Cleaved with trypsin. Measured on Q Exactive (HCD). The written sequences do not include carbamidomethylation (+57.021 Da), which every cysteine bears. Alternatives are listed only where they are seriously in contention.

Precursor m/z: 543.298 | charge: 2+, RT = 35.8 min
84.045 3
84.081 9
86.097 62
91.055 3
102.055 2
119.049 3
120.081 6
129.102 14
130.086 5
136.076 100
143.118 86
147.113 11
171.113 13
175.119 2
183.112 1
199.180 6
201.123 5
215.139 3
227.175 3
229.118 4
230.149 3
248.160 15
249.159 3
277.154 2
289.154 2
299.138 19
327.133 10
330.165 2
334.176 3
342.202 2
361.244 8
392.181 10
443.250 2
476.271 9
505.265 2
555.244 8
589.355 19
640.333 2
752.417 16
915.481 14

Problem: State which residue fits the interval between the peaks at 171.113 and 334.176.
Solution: A gap of 163.063 fits tyrosine (Y), residue mass 163.063.

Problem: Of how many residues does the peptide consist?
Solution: Length: 9 residues.

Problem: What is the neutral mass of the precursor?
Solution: Computed: 1084.581 Da. Method: (m/z − 1.00728) × 2.

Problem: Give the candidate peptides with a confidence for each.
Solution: GIYYLDITK, probability 0.99

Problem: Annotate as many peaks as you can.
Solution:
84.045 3 n/a
84.081 9 K-NH3 immonium
86.097 62 L/I immonium
91.055 3 n/a
102.055 2 n/a
119.049 3 n/a
120.081 6 n/a
129.102 14 y1-H2O
130.086 5 y1-NH3
136.076 100 Y immonium
143.118 86 a2
147.113 11 y1
171.113 13 b2
175.119 2 n/a
183.112 1 n/a
199.180 6 n/a
201.123 5 internal LD-CO
215.139 3 internal IT
227.175 3 n/a
229.118 4 internal LD
230.149 3 y2-H2O
248.160 15 y2
249.159 3 internal IY-CO
277.154 2 internal IY
289.154 2 n/a
299.138 19 internal YY-CO
327.133 10 internal YY
330.165 2 internal DIT
334.176 3 b3
342.202 2 internal LDI
361.244 8 y3
392.181 10 internal YLD
443.250 2 internal LDIT
476.271 9 y4
505.265 2 internal YLDI
555.244 8 internal YYLD
589.355 19 y5
640.333 2 n/a
752.417 16 y6
915.481 14 y7

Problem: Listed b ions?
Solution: b2 and b3.